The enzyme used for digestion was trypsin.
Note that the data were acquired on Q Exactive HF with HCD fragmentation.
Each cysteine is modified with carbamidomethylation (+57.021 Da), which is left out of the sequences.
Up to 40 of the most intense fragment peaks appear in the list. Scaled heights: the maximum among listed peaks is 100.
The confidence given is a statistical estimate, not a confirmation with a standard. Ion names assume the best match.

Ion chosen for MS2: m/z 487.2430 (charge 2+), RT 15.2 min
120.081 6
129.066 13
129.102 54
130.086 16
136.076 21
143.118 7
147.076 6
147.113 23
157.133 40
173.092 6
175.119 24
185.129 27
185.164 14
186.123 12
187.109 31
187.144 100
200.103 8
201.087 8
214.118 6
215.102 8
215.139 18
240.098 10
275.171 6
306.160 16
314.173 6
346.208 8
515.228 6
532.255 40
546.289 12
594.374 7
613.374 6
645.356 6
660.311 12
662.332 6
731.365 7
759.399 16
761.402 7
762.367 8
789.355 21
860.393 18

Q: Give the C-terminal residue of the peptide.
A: Residue: arginine (R).

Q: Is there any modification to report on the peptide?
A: None.

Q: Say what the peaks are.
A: 175.119 -> y1 +R, 306.160 -> y2 +M, 532.255 -> y4 +PE, 660.311 -> y5 +Q, 789.355 -> y6 +E, 860.393 -> y7 +A, 185.129 -> b2 +LA, 314.173 -> b3 +E, 515.228 -> y4-NH3, 157.133 -> a2

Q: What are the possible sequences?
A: LAEQPEMR - almost certain, 99%

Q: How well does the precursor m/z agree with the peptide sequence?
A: The calculated m/z equals 487.2422; accordingly, the error equals +1.6 ppm.